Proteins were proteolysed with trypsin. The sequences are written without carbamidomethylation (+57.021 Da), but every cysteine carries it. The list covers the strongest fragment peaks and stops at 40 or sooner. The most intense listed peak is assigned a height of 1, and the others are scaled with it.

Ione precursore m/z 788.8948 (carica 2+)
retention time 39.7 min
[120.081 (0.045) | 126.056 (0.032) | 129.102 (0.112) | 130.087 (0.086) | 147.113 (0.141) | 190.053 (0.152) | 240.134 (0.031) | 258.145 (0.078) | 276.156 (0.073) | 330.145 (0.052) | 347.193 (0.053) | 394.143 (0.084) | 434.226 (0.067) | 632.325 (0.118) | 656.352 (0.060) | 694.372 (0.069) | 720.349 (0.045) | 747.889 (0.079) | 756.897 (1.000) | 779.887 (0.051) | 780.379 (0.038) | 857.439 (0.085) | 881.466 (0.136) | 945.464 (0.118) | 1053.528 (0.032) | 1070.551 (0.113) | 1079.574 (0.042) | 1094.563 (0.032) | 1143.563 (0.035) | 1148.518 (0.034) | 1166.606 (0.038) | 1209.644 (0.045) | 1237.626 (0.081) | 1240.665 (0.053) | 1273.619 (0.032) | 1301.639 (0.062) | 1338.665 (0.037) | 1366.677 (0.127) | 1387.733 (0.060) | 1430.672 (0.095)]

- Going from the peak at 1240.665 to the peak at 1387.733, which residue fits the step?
  The observed gap, 147.068, agrees with the residue mass of phenylalanine (F), 147.068.

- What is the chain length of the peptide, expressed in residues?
  Peptide length = 14 residues.

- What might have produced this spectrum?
  [Acetyl]-M[Oxidation]FGLGRPQPTSAEK
Match confidence: very high, 99%

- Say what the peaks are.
  120.081 (imm(F)) | 129.102 (y1-H2O) | 130.087 (y1-NH3) | 147.113 (y1) | 190.053 (b1) | 258.145 (y2-H2O) | 276.156 (y2) | 330.145 (b3-CH4SO) | 347.193 (y3) | 394.143 (b3) | 434.226 (y4) | 632.325 (y6) | 656.352 (b6-CH4SO) | 694.372 (y13++) | 720.349 (b6) | 756.897 (prec-CH4SO++) | 779.887 (prec-H2O++) | 780.379 (prec-NH3++) | 857.439 (y8) | 881.466 (b8-CH4SO) | 945.464 (b8) | 1053.528 (y10-NH3) | 1070.551 (y10) | 1143.563 (b10) | 1237.626 (b12-CH4SO) | 1240.665 (y12) | 1301.639 (b12) | 1366.677 (b13-CH4SO) | 1387.733 (y13) | 1430.672 (b13)

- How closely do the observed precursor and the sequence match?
  A theoretical m/z of 788.8930 puts the error at +2.2 ppm.

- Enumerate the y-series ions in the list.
  y1, y2, y3, y4, y6, y8, y10, y12 and y13.